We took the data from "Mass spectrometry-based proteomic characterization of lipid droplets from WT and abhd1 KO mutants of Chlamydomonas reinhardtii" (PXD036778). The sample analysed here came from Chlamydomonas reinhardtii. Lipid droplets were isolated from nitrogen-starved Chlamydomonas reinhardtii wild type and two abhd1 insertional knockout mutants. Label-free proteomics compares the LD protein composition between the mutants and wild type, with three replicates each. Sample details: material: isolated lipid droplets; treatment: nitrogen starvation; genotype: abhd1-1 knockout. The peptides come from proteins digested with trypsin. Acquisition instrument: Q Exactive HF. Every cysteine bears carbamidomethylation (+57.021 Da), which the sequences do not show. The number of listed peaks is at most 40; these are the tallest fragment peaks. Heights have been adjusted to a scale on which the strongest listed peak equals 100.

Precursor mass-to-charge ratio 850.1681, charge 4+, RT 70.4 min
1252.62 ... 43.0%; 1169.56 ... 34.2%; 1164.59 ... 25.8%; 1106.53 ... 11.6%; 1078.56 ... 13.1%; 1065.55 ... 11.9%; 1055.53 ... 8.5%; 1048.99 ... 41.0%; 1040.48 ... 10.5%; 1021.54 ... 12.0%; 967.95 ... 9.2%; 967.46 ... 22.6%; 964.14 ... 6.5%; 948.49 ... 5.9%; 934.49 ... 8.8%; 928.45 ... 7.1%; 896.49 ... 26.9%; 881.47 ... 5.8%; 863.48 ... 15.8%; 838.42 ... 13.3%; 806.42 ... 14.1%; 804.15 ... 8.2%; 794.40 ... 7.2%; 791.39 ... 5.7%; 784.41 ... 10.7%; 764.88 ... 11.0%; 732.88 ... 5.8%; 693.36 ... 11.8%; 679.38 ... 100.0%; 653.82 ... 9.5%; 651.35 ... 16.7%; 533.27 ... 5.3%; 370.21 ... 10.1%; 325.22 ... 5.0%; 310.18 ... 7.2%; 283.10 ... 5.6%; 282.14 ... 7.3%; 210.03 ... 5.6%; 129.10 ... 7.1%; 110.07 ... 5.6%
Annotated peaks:
110.07 immonium H
129.10 y1-H2O
282.14 b3
310.18 y2
325.22 int PVK
370.21 int PSGK
533.27 int PSGKY
651.35 b12++
653.82 y11++
679.38 y6
732.88 b13++
794.40 y7
804.15 y29++++
838.42 b8
967.46 y18++
1040.48 y19-NH3++
1048.99 y19++
1055.53 y9
1065.55 b10
1106.53 b21-NH3++
1169.56 y10
Peptide: [Acetyl]-AAPVKAEEVQVHYAGTAAQQHNNFDPSGKYK (fairly confident)
Modifications: acetylation on the N-terminus
Chemical formula: C150H225N43O48
Calculated monoisotopic mass: 3396.6487 Da
Precursor error: -1.6 ppm
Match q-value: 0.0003
From protein: Uncharacterized protein (CHLRE_02g115900v5, A0A2K3E3A6)
Residues: 2-32
Organism: Chlamydomonas reinhardtii
Stretches of unproven order: A1-A2, V4-E8, V9-Q10, V11-H12, A14-Q20, N23-F24, P26-K29, Y30-K31